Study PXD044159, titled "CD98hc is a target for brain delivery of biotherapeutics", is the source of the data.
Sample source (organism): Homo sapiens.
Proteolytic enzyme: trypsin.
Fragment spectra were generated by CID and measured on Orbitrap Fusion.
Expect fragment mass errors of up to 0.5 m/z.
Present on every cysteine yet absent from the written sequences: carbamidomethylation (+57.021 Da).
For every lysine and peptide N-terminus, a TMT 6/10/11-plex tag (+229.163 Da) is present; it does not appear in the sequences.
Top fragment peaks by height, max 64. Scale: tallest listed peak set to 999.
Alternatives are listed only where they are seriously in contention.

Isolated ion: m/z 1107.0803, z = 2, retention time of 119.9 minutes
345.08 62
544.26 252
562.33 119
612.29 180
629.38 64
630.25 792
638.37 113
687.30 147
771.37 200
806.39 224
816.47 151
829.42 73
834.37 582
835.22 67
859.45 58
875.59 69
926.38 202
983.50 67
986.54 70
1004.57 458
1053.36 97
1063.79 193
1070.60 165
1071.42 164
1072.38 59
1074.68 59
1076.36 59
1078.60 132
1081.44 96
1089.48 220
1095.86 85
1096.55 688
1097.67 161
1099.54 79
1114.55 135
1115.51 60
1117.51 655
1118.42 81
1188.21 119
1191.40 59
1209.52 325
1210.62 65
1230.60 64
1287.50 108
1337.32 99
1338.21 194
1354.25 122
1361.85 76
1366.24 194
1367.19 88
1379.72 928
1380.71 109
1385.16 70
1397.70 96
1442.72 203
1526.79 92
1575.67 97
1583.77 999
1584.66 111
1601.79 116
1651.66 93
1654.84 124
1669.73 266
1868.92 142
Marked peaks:
1004.57 → y7
1654.84 → y12
771.37 → b5
1081.44 → b7
1209.52 → b8
1575.67 → b12
986.54 → y7-H2O
1114.55 → y8-H2O
1191.40 → b8-H2O
638.37 → y3 or b4-H2O
1442.72 → y10 or b11-H2O
1210.62 → b8 isotope
Call: ELSPDFYQPGPDYVK, probability 0.90
Chemical formula: C98[13C]8H155N19[15N]2O30
Calculated mass: 2212.1458 Da
Error: +0.1 ppm
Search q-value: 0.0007
From protein: Junctophilin-1 (JPH1, Q9HDC5)
Position in protein: 411-425
Species: Homo sapiens
Neutral mass: 2212.146 Da
Order not shown by the fragments: E1-S3, P4-D5, F6-Y7, P9-D12, Y13-K15